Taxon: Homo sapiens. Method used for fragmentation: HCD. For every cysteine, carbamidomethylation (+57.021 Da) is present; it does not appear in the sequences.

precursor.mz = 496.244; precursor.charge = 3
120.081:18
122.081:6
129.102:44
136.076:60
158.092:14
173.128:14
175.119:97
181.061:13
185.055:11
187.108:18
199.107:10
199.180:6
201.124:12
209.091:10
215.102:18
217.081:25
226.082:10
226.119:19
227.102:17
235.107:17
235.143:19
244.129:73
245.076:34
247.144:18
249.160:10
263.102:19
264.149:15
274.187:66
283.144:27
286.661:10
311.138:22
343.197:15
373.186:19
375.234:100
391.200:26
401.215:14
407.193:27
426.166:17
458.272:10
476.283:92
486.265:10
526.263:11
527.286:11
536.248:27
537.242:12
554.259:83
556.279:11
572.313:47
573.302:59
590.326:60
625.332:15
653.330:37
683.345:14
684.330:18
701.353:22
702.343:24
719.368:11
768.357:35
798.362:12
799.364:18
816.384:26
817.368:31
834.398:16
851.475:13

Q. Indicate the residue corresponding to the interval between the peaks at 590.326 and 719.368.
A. The residue matching the gap of 129.042 is glutamate (E), residue mass 129.043.

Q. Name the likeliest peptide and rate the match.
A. KDFYVDENTTVR (99%)

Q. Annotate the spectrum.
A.
120.081,imm(F)
136.076,imm(Y)
158.092,y_1-NH3
173.128,int TV-CO
175.119,y_1
187.108,int VD-CO
201.124,int TV
215.102,int VD
217.081,int DE-CO
226.119,b_2-H2O
227.102,b_2-NH3
235.107,int DF-CO
244.129,b_2
245.076,int DE
263.102,int DF
274.187,y_2
283.144,int FY-CO
286.661,y_5-H2O²⁺
311.138,int FY
373.186,b_3-H2O
375.234,y_3
391.200,b_3
426.166,int DFY
458.272,y_4-H2O
476.283,y_4
526.263,a_4
536.248,b_4-H2O
554.259,b_4
572.313,y_5-H2O
573.302,y_5-NH3
590.326,y_5
625.332,a_5
653.330,b_5
701.353,y_6-H2O
702.343,y_6-NH3
719.368,y_6
768.357,b_6
816.384,y_7-H2O
817.368,y_7-NH3
834.398,y_7